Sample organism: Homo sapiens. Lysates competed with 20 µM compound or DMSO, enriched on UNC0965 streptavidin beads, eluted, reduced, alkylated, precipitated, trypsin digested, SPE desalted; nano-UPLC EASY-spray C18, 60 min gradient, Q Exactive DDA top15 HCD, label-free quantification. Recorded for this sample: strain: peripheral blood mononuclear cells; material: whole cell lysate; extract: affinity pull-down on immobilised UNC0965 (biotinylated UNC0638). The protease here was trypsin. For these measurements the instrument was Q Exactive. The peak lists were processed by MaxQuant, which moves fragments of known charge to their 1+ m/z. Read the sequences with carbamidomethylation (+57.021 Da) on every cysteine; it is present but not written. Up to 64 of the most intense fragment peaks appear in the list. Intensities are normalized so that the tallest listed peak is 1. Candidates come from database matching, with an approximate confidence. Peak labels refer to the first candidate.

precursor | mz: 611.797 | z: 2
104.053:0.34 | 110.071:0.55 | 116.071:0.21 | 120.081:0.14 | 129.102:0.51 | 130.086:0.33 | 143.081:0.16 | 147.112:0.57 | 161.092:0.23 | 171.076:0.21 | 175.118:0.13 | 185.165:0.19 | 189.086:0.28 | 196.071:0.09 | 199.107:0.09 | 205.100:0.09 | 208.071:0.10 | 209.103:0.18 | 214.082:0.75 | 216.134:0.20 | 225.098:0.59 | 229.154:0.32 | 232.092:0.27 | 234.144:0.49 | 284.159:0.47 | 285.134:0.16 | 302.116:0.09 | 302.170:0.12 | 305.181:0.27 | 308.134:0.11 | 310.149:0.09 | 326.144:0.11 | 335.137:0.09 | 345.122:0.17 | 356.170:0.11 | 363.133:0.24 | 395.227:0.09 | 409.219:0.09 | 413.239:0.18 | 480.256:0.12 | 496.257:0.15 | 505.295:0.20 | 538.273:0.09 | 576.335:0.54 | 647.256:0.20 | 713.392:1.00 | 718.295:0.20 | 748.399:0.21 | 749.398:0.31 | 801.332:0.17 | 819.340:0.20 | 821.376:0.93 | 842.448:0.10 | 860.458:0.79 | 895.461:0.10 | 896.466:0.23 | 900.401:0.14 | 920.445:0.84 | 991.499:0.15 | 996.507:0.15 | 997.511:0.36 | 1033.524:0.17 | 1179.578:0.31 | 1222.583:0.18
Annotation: 147.112 (y1) | 234.144 (y2) | 305.181 (y3) | 505.295 (y5) | 576.335 (y6) | 713.392 (y7) | 860.458 (y8) | 991.499 (y9) | 496.257 (y9(2+)) | 232.092 (b2) | 363.133 (b3) | 647.256 (b5) | 718.295 (b6) | 819.340 (b7) | 129.102 (y1-H2O) | 130.086 (y1-NH3) | 216.134 (y2-H2O) | 842.448 (y8-H2O) | 214.082 (b2-H2O) | 345.122 (b3-H2O) | 801.332 (b7-H2O) | 900.401 (b8-H2O) | 335.137 (a3) | 1222.583 (precursor) | 209.103 (internal HA) | 285.134 (internal FH) | 310.149 (internal HAT) | 356.170 (internal FHA) | 409.219 (internal HATV) | 104.053 (immonium M) | 110.071 (immonium H) | 120.081 (immonium F)
Candidate sequences:
1. [Carbamyl]-STMFHATVASK 90%
PTMs: carbamylation on the N-terminus; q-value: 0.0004; Source protein: Myeloid cell nuclear differentiation antigen (MNDA, P41218); Position in protein: 233-243; Organism: Homo sapiens; Observed mass: 1221.579 Da; Stretches of unproven order: S1-T2